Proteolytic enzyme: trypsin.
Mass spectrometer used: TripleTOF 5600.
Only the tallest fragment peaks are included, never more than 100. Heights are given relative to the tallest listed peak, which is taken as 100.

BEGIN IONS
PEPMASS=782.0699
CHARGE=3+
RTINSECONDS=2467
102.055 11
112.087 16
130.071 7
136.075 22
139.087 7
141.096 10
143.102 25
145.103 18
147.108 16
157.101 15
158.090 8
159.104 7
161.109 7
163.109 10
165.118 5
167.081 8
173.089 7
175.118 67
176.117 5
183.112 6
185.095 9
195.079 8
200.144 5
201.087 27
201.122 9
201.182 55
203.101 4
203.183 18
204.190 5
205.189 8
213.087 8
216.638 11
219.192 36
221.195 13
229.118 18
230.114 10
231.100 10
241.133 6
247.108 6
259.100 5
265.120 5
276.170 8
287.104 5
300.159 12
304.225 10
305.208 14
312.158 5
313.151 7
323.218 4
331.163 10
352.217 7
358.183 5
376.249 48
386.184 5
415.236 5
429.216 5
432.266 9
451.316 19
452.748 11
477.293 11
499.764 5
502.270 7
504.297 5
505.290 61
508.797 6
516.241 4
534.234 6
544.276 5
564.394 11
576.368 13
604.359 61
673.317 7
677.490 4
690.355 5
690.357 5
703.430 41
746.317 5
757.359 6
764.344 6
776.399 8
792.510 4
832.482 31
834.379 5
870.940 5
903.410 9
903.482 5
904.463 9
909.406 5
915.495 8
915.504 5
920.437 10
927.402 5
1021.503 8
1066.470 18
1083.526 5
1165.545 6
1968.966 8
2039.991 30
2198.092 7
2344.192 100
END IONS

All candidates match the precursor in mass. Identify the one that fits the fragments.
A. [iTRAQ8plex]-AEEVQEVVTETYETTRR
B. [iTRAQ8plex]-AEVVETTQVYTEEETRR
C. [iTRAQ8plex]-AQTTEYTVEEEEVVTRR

The peptide is [iTRAQ8plex]-AEVVETTQVYTEEETRR (B).

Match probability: 99%
Matched peaks: 2344.192: prec+ | 175.118: y1+ | 505.290: b2+ | 604.359: b3+ | 376.249: b1+ | 703.430: b4+ | 832.482: b5+ | 136.075: imm. Y | 1066.470: y8-NH3+ | 112.087: imm. R-NH3 | 576.368: a3+ | 477.293: a2+ | 216.638: y3++ | 102.055: imm. E | 920.437: y7+ | 331.163: internal TTQ | 432.266: y3+ | 903.410: y7-NH3+ | 776.399: prec-NH3+++ | 158.090: y1-NH3+ | 1968.966: y16+ | 673.317: y5-NH3+ | 313.151: internal TTQ-H2O | 1165.545: y9-NH3+ | 690.355: y5+ | 915.504: b6-H2O+ | 1083.526: y8+ | 544.276: y4-NH3+ | 415.236: y3-NH3+ | 870.940: y14++ | 516.241: internal EETR